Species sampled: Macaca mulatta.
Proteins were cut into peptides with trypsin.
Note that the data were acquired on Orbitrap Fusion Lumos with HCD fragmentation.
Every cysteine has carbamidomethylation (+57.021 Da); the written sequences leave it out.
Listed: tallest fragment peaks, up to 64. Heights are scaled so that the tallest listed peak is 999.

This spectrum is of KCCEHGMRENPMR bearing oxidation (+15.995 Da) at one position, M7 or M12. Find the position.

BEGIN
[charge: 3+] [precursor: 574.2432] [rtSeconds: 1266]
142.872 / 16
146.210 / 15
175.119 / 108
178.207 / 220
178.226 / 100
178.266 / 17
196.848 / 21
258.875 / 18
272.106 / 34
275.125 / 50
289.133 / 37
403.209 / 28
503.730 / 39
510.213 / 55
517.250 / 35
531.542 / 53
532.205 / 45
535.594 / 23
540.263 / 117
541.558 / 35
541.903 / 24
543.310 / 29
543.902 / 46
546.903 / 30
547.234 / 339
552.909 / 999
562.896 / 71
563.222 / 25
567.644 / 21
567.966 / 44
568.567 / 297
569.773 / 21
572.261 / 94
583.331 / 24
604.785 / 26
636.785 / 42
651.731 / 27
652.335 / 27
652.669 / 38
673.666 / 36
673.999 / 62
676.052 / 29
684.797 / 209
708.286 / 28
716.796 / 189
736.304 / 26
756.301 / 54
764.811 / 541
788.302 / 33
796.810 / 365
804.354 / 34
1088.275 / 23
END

Modification at M7 explains y3 at 403.209 and y4 at 517.250; modification at M12 does not. Site: M7. Peptide: KCCEHGM(ox)RENPMR.

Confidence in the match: 0.99
Assignments:
y1 175.119
b2-NH3 272.106
b2 289.133
y3 403.209
y8++ 503.730
y4 517.250
y12+++ 531.542
y9-CH4SO++ 540.263
parent-CH4SO+++ 552.909
parent-NH3+++ 568.567
y9++ 572.261
y10-CH4SO++ 604.785
y10++ 636.785
y11-CH4SO++ 684.797
b11++ 708.286
y11++ 716.796
y12-CH4SO++ 764.811
y12-NH3++ 788.302
y12++ 796.810